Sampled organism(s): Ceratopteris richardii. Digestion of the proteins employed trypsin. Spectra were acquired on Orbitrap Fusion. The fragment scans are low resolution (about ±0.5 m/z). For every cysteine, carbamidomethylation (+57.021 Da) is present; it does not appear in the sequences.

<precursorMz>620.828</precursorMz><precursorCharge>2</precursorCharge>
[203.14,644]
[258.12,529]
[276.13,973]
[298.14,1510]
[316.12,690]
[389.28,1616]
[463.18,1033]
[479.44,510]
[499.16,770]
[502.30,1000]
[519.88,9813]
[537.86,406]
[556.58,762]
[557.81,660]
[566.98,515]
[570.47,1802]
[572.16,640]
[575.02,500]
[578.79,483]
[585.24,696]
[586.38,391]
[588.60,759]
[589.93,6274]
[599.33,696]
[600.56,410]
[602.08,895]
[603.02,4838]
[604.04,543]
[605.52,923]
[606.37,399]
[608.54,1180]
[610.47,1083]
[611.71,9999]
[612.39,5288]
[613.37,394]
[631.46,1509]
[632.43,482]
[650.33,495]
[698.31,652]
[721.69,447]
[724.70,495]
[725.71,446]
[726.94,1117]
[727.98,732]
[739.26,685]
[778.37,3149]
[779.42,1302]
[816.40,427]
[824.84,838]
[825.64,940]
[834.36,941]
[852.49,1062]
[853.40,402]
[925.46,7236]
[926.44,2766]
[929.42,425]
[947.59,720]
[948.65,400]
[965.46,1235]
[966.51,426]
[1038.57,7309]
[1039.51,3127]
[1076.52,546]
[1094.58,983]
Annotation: 611.71 parent-H2O(2+); 519.88 y8(2+); 1038.57 y8; 925.46 y7; 778.37 y6; 1039.51 y8 M+1; 926.44 y7 M+1; 570.47 y9(2+); 389.28 y3; 298.14 b3-H2O; 631.46 y5; 779.42 y6 M+1; 965.46 b8; 852.49 b7; 463.18 b4; 502.30 y4; 1094.58 b9; 276.13 y2; 834.36 b7-H2O; 947.59 b8-H2O; 739.26 b6; 203.14 b2; 1076.52 b9-H2O; 258.12 y2-H2O; 632.43 y5 M+1; 966.51 b8 M+1; 853.40 b7 M+1; 948.65 b8-H2O M+1
Sequence: TTLFM[Oxidation]ELIEK
Estimated confidence: 99%
Runners-up: n/a
Modified residues: oxidation on M5
Calculated monoisotopic mass: 1239.6421 Da
Intensity explained: 63%
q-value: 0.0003
Species: Ceratopteris richardii
Observed mass: 1239.641 Da